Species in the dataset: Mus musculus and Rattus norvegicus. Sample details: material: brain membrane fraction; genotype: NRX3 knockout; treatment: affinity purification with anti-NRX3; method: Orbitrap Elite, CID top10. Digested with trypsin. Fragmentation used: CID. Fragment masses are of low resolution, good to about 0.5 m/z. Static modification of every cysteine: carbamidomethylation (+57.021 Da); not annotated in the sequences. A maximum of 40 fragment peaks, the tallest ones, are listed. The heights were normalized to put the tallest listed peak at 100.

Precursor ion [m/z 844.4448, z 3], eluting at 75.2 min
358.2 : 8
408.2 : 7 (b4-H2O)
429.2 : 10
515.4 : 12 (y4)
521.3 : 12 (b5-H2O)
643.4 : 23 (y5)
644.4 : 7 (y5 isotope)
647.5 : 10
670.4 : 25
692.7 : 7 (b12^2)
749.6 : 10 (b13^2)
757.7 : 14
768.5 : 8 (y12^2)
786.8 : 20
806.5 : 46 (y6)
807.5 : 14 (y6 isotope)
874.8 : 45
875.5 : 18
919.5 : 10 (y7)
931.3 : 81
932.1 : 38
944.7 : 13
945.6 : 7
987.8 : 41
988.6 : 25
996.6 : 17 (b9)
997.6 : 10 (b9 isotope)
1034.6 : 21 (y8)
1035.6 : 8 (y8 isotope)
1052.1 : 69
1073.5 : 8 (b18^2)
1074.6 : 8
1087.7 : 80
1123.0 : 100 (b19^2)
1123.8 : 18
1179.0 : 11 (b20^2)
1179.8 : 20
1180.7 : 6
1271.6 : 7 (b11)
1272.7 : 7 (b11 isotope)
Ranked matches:
1. [Gln->pyro-Glu]-QVQSIESKLDCLLDIYQQVLR (0.99)
Mods: cyclisation to pyroglutamate on the N-terminus; Elemental formula: C111H183N29O36S; Calculated mass: 2530.3101 Da; Error: +1.0 ppm; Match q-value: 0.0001; Neutral mass: 2530.313 Da